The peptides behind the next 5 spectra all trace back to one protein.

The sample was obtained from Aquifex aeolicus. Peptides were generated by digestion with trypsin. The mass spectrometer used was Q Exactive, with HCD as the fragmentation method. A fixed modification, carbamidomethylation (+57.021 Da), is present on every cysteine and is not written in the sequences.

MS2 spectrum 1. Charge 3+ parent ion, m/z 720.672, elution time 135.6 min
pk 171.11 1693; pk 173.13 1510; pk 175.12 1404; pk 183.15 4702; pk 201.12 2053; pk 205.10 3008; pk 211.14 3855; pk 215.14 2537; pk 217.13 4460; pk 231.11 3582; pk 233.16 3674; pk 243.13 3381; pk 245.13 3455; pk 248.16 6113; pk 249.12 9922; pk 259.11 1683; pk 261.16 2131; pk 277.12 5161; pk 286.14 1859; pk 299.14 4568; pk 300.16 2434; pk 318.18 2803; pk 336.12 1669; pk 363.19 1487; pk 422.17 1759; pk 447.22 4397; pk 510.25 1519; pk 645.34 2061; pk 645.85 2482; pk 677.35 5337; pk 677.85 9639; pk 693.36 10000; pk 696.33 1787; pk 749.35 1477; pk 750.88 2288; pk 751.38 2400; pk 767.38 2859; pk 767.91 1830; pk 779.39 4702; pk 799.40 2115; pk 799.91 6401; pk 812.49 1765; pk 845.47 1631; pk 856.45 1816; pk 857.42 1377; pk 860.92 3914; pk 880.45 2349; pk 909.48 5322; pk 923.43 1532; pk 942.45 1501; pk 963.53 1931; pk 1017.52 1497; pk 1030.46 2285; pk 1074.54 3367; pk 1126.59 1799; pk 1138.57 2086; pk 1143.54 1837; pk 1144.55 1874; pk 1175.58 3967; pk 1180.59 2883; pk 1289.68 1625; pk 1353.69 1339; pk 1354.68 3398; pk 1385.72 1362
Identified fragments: y2 at 248.16; a2 at 249.12; b2-H2O at 259.11; b2 at 277.12; internal-YGD at 336.12; y3 at 363.19; b3-H2O at 422.17; y4 at 510.25; y12 2+ at 693.36; y5 at 696.33; y13 2+ at 750.88; y13 2+ 13C at 751.38; y6 at 767.38; y14 2+ at 779.39; y15 2+ at 860.92; y7 at 880.45; y16 2+ at 942.45; y8 at 1017.52; y9 at 1074.54; y10 at 1175.58; y12 at 1385.72
What it could be: {"EFYYGDPITGHLAWFDTK": "99%"}
Probable second peptide in the scan: FGIEIPFPIIADHNM[Oxidation]EVAK, 3+, precursor 719.71. Ions: b2 at 205.10; b3 at 318.18; b4 at 447.22; y9 at 1030.46; y10 at 1143.54; y12 at 1353.69

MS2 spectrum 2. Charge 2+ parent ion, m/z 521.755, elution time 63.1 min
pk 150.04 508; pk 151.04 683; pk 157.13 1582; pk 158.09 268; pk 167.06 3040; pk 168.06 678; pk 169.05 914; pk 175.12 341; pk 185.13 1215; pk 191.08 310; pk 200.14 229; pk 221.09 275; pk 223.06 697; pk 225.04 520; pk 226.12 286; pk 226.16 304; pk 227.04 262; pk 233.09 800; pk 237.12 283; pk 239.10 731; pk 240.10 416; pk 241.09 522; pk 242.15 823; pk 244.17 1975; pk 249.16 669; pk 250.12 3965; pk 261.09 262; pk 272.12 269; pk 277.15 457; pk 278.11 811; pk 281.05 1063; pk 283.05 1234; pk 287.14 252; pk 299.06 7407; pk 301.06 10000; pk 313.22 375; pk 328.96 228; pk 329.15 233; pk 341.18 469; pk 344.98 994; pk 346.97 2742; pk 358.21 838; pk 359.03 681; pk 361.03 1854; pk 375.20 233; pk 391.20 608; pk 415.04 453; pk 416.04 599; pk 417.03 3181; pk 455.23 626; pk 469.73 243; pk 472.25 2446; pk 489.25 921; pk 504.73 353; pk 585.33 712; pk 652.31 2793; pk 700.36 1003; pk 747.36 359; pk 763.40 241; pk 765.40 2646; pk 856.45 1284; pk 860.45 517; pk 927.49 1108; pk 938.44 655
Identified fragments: y2-H2O at 226.16; y2 at 244.17; a2 at 250.12; b2-NH3 at 261.09; b2 at 278.11; y3-NH3 at 341.18; y3 at 358.21; b3 at 391.20; y4 at 489.25; y5 at 652.31; y6 at 765.40
What it could be: {"NYLYMNPK": "99%"}
Probable second peptide in the scan: IAGVDLPNNK, 2+, precursor 520.79. Ions: b2 at 185.13; b3 at 242.15; y3 at 375.20; y4 at 472.25; y5 at 585.33; y6 at 700.36; y8 at 856.45; y9 at 927.49

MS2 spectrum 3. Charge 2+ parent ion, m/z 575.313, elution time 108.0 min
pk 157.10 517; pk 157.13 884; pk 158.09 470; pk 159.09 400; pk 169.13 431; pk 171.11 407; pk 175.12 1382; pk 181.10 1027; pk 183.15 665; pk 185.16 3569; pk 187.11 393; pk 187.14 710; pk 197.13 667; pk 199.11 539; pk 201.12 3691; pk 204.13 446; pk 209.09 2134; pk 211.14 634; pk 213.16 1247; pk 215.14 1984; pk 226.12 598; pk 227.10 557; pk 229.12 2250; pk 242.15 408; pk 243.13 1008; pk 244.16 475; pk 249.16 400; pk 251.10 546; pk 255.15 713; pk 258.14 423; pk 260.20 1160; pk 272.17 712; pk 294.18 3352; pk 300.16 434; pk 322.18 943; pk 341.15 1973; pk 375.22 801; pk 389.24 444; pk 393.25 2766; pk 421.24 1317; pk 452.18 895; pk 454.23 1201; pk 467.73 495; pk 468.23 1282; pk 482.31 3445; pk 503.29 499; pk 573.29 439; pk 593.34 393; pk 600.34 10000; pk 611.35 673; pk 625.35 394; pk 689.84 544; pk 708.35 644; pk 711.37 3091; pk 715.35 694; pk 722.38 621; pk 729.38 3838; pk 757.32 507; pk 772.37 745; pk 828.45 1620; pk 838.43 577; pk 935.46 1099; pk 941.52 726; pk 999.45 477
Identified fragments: a2 at 181.10; b2 at 209.09; y2 at 260.20; a3 at 294.18; b3 at 322.18; internal-PQD at 341.15; y3 at 375.22; a4 at 393.25; b4 at 421.24; internal-VEPQ at 454.23; y4 at 503.29; y5 at 600.34; y6-H2O at 711.37; y6 at 729.38; y7 at 828.45; y8 at 941.52
What it could be: {"[Gln->pyro-Glu]-QPIVEPQDLK": "99%"}

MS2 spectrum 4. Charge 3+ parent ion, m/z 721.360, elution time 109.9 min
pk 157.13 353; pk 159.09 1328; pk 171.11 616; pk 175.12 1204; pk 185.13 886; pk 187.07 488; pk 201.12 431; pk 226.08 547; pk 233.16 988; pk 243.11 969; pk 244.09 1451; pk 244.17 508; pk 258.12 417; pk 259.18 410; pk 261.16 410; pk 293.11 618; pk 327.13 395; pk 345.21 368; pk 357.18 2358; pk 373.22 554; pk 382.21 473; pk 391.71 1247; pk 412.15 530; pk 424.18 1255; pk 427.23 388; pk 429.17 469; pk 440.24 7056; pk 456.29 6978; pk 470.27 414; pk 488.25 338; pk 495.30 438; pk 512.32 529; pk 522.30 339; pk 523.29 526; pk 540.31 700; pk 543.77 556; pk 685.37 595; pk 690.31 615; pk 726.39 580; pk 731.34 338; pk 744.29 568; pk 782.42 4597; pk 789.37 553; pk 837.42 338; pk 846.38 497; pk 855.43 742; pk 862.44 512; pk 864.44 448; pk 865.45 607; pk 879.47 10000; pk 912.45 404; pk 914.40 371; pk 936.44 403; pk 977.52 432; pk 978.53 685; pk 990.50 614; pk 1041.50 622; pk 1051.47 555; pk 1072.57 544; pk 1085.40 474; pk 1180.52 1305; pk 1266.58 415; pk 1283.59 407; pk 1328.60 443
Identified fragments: a2 at 157.13; immonium W at 159.09; internal-GL at 171.11; y1 at 175.12; b2 at 185.13; internal-EG at 187.07; internal-EN-H2O at 226.08; internal-NQ at 243.11; internal-EN at 244.09; internal-PND at 327.13; y7 2+ at 391.71; internal-PPND at 424.18; b5 at 427.23; internal-GENQ at 429.17; y8 2+ at 440.24; y4 at 456.29; a6 at 512.32; b6-H2O at 522.30; b6-NH3 at 523.29; b6 at 540.31; y6 at 685.37; b7 at 726.39; y7 at 782.42; b8-H2O at 837.42; b8 at 855.43; y8-NH3 at 862.44; y8 at 879.47; b9 at 912.45; y9-NH3 at 990.50; b10 at 1041.50; b12-NH3 at 1266.58; b12 at 1283.59
What it could be: {"LAGQGLWEGENQPPNDPAIR": "99%"}

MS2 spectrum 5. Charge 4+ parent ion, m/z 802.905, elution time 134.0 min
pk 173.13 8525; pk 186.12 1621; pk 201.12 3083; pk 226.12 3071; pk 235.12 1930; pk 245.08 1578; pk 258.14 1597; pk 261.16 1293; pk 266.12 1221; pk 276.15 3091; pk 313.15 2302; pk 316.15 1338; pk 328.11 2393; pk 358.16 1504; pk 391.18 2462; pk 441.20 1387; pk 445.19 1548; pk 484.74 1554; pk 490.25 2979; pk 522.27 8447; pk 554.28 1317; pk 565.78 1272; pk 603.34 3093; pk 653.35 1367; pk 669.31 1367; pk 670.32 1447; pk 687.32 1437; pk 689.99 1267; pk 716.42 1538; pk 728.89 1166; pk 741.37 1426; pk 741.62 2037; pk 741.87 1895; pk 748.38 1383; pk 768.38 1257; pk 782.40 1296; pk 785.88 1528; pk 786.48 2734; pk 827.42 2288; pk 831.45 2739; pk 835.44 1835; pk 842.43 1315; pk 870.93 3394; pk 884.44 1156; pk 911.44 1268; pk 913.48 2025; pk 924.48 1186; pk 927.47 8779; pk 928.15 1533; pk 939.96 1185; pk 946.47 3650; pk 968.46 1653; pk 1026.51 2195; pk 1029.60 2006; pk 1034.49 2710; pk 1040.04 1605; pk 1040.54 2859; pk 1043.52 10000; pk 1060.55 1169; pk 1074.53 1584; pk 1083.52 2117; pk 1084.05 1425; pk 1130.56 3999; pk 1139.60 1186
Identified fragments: a2 at 173.13; internal-GK at 186.12; b2 at 201.12; internal-PQ at 226.12; internal-PH at 235.12; internal-DE at 245.08; y2-H2O at 258.14; y2 at 276.15; internal-PQS at 313.15; b3 at 316.15; internal-PDD at 328.11; internal-LDE at 358.16; y3 at 391.18; internal-PDDL at 441.20; b4 at 445.19; y4 at 490.25; y9 2+ at 522.27; internal-PDDLL at 554.28; y10 2+ at 565.78; y5 at 603.34; b6-H2O at 669.31; b6 at 687.32; y6 at 716.42; b14 2+ at 785.88; y7 at 831.45; b16 2+ at 870.93; y24 3+ at 884.44; b17 2+ at 927.47; y8 at 946.47; b19 2+ at 1040.04; b19 2+ 13C at 1040.54; y9 at 1043.52; y10 at 1130.56
What it could be: {"SLDELEFGKPYGPHLGIPQSPDDLLVDEK": "99%"}

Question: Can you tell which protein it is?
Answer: DMSO reductase chain A (dmsA, O67280).

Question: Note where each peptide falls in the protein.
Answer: SLDELEFGKPYGPHLGIPQSPDDLLVDEK (475-503), QPIVEPQDLK (628-637), LAGQGLWEGENQPPNDPAIR (769-788), NYLYMNPK (844-851), EFYYGDPITGHLAWFDTK (930-947).

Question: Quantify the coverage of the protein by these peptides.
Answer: The sequence coverage is 85 of 984 residues, equal to 9%.